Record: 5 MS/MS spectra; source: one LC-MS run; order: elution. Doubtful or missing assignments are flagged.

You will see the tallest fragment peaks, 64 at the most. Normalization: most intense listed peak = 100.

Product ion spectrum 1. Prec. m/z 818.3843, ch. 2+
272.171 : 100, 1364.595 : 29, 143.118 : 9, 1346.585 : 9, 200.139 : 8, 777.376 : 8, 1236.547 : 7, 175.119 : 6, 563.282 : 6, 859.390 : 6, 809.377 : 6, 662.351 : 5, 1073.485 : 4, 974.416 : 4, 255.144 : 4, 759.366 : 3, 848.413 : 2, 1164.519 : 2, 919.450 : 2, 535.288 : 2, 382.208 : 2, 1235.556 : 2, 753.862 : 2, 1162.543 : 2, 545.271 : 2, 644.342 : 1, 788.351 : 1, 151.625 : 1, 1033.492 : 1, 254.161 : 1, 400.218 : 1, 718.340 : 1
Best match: EAGK[Methyl]YVDAANESDPR
Posterior probability: 90%
Mass error: +0.3 ppm
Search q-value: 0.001
Explained peaks:
272.171 : 100 "y2", 1364.595 : 29 "b13", 143.118 : 9 "unassigned", 1346.585 : 9 "b13-H2O", 200.139 : 8 "int(GK[Methyl])", 777.376 : 8 "b7", 1236.547 : 7 "y11", 175.119 : 6 "y1", 563.282 : 6 "b5", 859.390 : 6 "y8", 809.377 : 6 "precursor-H2O++", 662.351 : 5 "b6", 1073.485 : 4 "y10", 974.416 : 4 "y9", 255.144 : 4 "y2-NH3", 759.366 : 3 "b7-H2O", 848.413 : 2 "b8", 1164.519 : 2 "unassigned", 919.450 : 2 "b9", 535.288 : 2 "a5", 382.208 : 2 "b4-H2O", 1235.556 : 2 "unassigned", 753.862 : 2 "y14++", 1162.543 : 2 "b11", 545.271 : 2 "b5-H2O", 644.342 : 1 "b6-H2O", 788.351 : 1 "y7", 151.625 : 1 "unassigned", 1033.492 : 1 "b10", 254.161 : 1 "y2-H2O", 400.218 : 1 "b4", 718.340 : 1 "y13++"

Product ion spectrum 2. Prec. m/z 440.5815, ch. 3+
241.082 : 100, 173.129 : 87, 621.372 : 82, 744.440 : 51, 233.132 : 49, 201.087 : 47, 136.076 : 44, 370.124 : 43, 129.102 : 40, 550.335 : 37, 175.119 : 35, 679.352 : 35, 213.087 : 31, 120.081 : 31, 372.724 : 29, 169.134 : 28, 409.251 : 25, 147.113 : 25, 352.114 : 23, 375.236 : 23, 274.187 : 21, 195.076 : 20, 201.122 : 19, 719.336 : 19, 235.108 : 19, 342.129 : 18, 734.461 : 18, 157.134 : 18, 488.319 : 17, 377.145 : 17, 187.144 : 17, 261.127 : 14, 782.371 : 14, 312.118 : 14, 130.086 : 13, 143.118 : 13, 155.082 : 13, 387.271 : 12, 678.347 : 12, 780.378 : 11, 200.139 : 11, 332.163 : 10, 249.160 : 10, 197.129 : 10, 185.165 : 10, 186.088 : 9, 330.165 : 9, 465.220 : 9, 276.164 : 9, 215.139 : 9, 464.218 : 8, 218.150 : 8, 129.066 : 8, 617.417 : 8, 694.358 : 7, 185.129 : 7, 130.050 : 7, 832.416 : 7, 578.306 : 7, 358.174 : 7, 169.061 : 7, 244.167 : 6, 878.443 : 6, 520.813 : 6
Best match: DFQK[Methyl]GEILVTR
Posterior probability: 20%
Not ruled out: D[Methyl]FQKGEILVTR - 15%; DFQKGE[Methyl]ILVTR - 5%
Explained peaks for the leading candidate:
241.082 : 100 "unassigned", 173.129 : 87 "unassigned", 621.372 : 82 "unassigned", 744.440 : 51 "unassigned", 233.132 : 49 "unassigned", 201.087 : 47 "unassigned", 136.076 : 44 "unassigned", 370.124 : 43 "unassigned", 129.102 : 40 "unassigned", 550.335 : 37 "unassigned", 175.119 : 35 "y1", 679.352 : 35 "unassigned", 213.087 : 31 "unassigned", 120.081 : 31 "imm(F)", 372.724 : 29 "unassigned", 169.134 : 28 "unassigned", 409.251 : 25 "unassigned", 147.113 : 25 "unassigned", 352.114 : 23 "unassigned", 375.236 : 23 "y3", 274.187 : 21 "unassigned", 195.076 : 20 "unassigned", 201.122 : 19 "unassigned", 719.336 : 19 "b6", 235.108 : 19 "a2", 342.129 : 18 "unassigned", 734.461 : 18 "unassigned", 157.134 : 18 "unassigned", 488.319 : 17 "y4", 377.145 : 17 "unassigned", 187.144 : 17 "unassigned", 261.127 : 14 "unassigned", 782.371 : 14 "unassigned", 312.118 : 14 "unassigned", 130.086 : 13 "unassigned", 143.118 : 13 "unassigned", 155.082 : 13 "unassigned", 387.271 : 12 "unassigned", 678.347 : 12 "unassigned", 780.378 : 11 "unassigned", 200.139 : 11 "unassigned", 332.163 : 10 "unassigned", 249.160 : 10 "unassigned", 197.129 : 10 "unassigned", 185.165 : 10 "unassigned", 186.088 : 9 "unassigned", 330.165 : 9 "unassigned", 465.220 : 9 "unassigned", 276.164 : 9 "y2", 215.139 : 9 "unassigned", 464.218 : 8 "unassigned", 218.150 : 8 "unassigned", 129.066 : 8 "unassigned", 617.417 : 8 "unassigned", 694.358 : 7 "unassigned", 185.129 : 7 "unassigned", 130.050 : 7 "unassigned", 832.416 : 7 "b7", 578.306 : 7 "unassigned", 358.174 : 7 "unassigned", 169.061 : 7 "unassigned", 244.167 : 6 "unassigned", 878.443 : 6 "unassigned", 520.813 : 6 "y9-NH3++"

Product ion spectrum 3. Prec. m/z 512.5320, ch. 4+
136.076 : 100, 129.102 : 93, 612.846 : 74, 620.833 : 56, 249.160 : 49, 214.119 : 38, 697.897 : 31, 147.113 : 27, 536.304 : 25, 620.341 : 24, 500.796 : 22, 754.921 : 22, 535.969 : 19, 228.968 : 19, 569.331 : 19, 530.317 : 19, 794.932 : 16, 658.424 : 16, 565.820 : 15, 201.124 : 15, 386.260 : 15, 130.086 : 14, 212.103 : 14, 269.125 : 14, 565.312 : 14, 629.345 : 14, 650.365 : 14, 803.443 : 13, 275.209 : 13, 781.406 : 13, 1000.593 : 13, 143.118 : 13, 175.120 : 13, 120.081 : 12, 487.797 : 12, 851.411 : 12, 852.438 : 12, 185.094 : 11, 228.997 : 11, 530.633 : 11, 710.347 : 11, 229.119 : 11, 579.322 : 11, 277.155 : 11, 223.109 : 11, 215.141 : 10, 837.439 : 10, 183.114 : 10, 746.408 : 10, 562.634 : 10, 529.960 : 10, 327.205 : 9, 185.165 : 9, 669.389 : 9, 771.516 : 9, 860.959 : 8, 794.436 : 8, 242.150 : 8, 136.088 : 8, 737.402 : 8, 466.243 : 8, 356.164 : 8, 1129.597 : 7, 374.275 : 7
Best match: GGVIDPNGLSYSK[Methyl]LEEVKK
Posterior probability: 50%
Not ruled out: GGVIDPNGLSYSKLE[Methyl]EVKK - 15%; GGVIDPNGLSYSKLEE[Methyl]VKK - 15%
Explained peaks for the leading candidate:
136.076 : 100 "imm(Y)", 129.102 : 93 "y1-H2O", 612.846 : 74 "y10++", 620.833 : 56 "unassigned", 249.160 : 49 "unassigned", 214.119 : 38 "b3", 697.897 : 31 "y12++", 147.113 : 27 "y1", 536.304 : 25 "y14+++ isotope", 620.341 : 24 "unassigned", 500.796 : 22 "unassigned", 754.921 : 22 "y13++", 535.969 : 19 "y14+++", 228.968 : 19 "unassigned", 569.331 : 19 "y9++", 530.317 : 19 "unassigned", 794.932 : 16 "y14-NH3++", 658.424 : 16 "unassigned", 565.820 : 15 "unassigned", 201.124 : 15 "int(LS)", 386.260 : 15 "unassigned", 130.086 : 14 "y1-NH3", 212.103 : 14 "int(PN)", 269.125 : 14 "int(PNG)", 565.312 : 14 "unassigned", 629.345 : 14 "unassigned", 650.365 : 14 "unassigned", 803.443 : 13 "y14++", 275.209 : 13 "y2", 781.406 : 13 "unassigned", 1000.593 : 13 "unassigned", 143.118 : 13 "unassigned", 175.120 : 13 "unassigned", 120.081 : 12 "unassigned", 487.797 : 12 "y8++", 851.411 : 12 "unassigned", 852.438 : 12 "y15-NH3++", 185.094 : 11 "unassigned", 228.997 : 11 "unassigned", 530.633 : 11 "unassigned", 710.347 : 11 "b8", 229.119 : 11 "int(ID)", 579.322 : 11 "unassigned", 277.155 : 11 "unassigned", 223.109 : 11 "unassigned", 215.141 : 10 "unassigned", 837.439 : 10 "unassigned", 183.114 : 10 "int(LS-H2O)", 746.408 : 10 "y13-NH3++", 562.634 : 10 "unassigned", 529.960 : 10 "unassigned", 327.205 : 9 "b4", 185.165 : 9 "unassigned", 669.389 : 9 "y11++", 771.516 : 9 "unassigned", 860.959 : 8 "y15++", 794.436 : 8 "y14-H2O++", 242.150 : 8 "unassigned", 136.088 : 8 "unassigned", 737.402 : 8 "unassigned", 466.243 : 8 "unassigned", 356.164 : 8 "unassigned", 1129.597 : 7 "unassigned", 374.275 : 7 "y3"

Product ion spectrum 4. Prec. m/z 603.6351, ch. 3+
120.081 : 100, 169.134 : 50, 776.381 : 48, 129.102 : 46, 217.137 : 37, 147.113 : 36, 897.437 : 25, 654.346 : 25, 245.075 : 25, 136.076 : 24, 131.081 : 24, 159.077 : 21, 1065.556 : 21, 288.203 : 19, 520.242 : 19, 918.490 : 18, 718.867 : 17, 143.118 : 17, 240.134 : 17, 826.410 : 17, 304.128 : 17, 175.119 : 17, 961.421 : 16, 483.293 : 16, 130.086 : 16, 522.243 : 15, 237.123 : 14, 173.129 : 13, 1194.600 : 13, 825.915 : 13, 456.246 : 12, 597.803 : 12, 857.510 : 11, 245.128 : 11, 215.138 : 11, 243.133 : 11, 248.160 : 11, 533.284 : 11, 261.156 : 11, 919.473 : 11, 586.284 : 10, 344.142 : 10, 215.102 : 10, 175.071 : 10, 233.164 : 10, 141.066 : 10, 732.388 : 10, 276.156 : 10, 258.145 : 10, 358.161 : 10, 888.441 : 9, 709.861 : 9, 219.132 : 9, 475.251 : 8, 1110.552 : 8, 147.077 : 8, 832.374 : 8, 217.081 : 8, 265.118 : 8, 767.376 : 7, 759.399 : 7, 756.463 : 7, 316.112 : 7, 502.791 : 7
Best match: GTVDELEFSVKD[Methyl]AQEK
Posterior probability: 65%
Not ruled out: GTVDELEFSVK[Methyl]DAQEK - 20%
Explained peaks for the leading candidate:
120.081 : 100 "imm(F)", 169.134 : 50 "unassigned", 776.381 : 48 "y13++", 129.102 : 46 "y1-H2O", 217.137 : 37 "unassigned", 147.113 : 36 "y1", 897.437 : 25 "unassigned", 654.346 : 25 "y11++", 245.075 : 25 "int(DE)", 136.076 : 24 "unassigned", 131.081 : 24 "a2", 159.077 : 21 "b2", 1065.556 : 21 "y9", 288.203 : 19 "unassigned", 520.242 : 19 "unassigned", 918.490 : 18 "y8", 718.867 : 17 "y12++", 143.118 : 17 "unassigned", 240.134 : 17 "b3-H2O", 826.410 : 17 "y14++ isotope", 304.128 : 17 "unassigned", 175.119 : 17 "unassigned", 961.421 : 16 "unassigned", 483.293 : 16 "unassigned", 130.086 : 16 "y1-NH3", 522.243 : 15 "unassigned", 237.123 : 14 "unassigned", 173.129 : 13 "unassigned", 1194.600 : 13 "y10", 825.915 : 13 "y14++", 456.246 : 12 "unassigned", 597.803 : 12 "y10++", 857.510 : 11 "unassigned", 245.128 : 11 "unassigned", 215.138 : 11 "int(EL-CO)", 243.133 : 11 "int(EL)", 248.160 : 11 "unassigned", 533.284 : 11 "y9++", 261.156 : 11 "unassigned", 919.473 : 11 "unassigned", 586.284 : 10 "y5-H2O", 344.142 : 10 "unassigned", 215.102 : 10 "int(VD)", 175.071 : 10 "unassigned", 233.164 : 10 "unassigned", 141.066 : 10 "b2-H2O", 732.388 : 10 "y6", 276.156 : 10 "y2", 258.145 : 10 "b3", 358.161 : 10 "int(DEL)", 888.441 : 9 "unassigned", 709.861 : 9 "y12-H2O++", 219.132 : 9 "unassigned", 475.251 : 8 "y4", 1110.552 : 8 "unassigned", 147.077 : 8 "unassigned", 832.374 : 8 "unassigned", 217.081 : 8 "int(DE-CO)", 265.118 : 8 "unassigned", 767.376 : 7 "b14++", 759.399 : 7 "unassigned", 756.463 : 7 "unassigned", 316.112 : 7 "unassigned", 502.791 : 7 "unassigned"

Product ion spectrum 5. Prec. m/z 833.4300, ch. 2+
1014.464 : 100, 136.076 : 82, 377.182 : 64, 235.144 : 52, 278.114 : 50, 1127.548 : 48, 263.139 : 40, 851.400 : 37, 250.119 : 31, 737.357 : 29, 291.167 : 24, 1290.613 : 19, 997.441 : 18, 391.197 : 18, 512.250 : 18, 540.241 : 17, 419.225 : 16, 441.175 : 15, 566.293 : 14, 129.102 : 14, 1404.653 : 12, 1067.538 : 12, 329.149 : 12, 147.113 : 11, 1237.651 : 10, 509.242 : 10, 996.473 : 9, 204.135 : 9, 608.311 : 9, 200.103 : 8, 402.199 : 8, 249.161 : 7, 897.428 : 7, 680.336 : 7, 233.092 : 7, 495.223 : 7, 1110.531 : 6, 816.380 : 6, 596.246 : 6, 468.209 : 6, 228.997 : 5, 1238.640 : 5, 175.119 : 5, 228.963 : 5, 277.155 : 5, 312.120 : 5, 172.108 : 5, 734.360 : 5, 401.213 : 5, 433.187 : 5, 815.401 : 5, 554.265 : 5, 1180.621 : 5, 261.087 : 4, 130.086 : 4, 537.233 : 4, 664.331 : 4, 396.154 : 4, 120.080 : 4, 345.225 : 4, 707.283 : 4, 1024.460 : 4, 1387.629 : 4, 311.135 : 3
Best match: QAEVGIAVYNSTDVAK at M+1
Posterior probability: 80%
Explained peaks:
1014.464 : 100 "unassigned", 136.076 : 82 "imm(Y)", 377.182 : 64 "unassigned", 235.144 : 52 "unassigned", 278.114 : 50 "unassigned", 1127.548 : 48 "unassigned", 263.139 : 40 "unassigned", 851.400 : 37 "unassigned", 250.119 : 31 "unassigned", 737.357 : 29 "unassigned", 291.167 : 24 "unassigned", 1290.613 : 19 "unassigned", 997.441 : 18 "unassigned", 391.197 : 18 "unassigned", 512.250 : 18 "unassigned", 540.241 : 17 "unassigned", 419.225 : 16 "unassigned", 441.175 : 15 "unassigned", 566.293 : 14 "unassigned", 129.102 : 14 "y1-H2O", 1404.653 : 12 "unassigned", 1067.538 : 12 "y10", 329.149 : 12 "b3", 147.113 : 11 "y1", 1237.651 : 10 "y12", 509.242 : 10 "unassigned", 996.473 : 9 "unassigned", 204.135 : 9 "unassigned", 608.311 : 9 "unassigned", 200.103 : 8 "b2", 402.199 : 8 "unassigned", 249.161 : 7 "unassigned", 897.428 : 7 "y8", 680.336 : 7 "unassigned", 233.092 : 7 "unassigned", 495.223 : 7 "unassigned", 1110.531 : 6 "unassigned", 816.380 : 6 "unassigned", 596.246 : 6 "unassigned", 468.209 : 6 "b5-NH3", 228.997 : 5 "unassigned", 1238.640 : 5 "unassigned", 175.119 : 5 "unassigned", 228.963 : 5 "unassigned", 277.155 : 5 "unassigned", 312.120 : 5 "b3-NH3", 172.108 : 5 "a2", 734.360 : 5 "y7", 401.213 : 5 "unassigned", 433.187 : 5 "unassigned", 815.401 : 5 "unassigned", 554.265 : 5 "unassigned", 1180.621 : 5 "y11", 261.087 : 4 "unassigned", 130.086 : 4 "y1-NH3", 537.233 : 4 "unassigned", 664.331 : 4 "unassigned", 396.154 : 4 "unassigned", 120.080 : 4 "unassigned", 345.225 : 4 "unassigned", 707.283 : 4 "unassigned", 1024.460 : 4 "unassigned", 1387.629 : 4 "unassigned", 311.135 : 3 "b3-H2O"

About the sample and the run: Sample details: organism: Metallosphaera javensis and Candidatus Micrarchaeota ARM-1; material: whole cells; treatment: co-culture with symbiont ARM-1. Enzymatic digestion was performed using trypsin. Spectra were acquired by HCD fragmentation; the instrument was Orbitrap Exploris 480.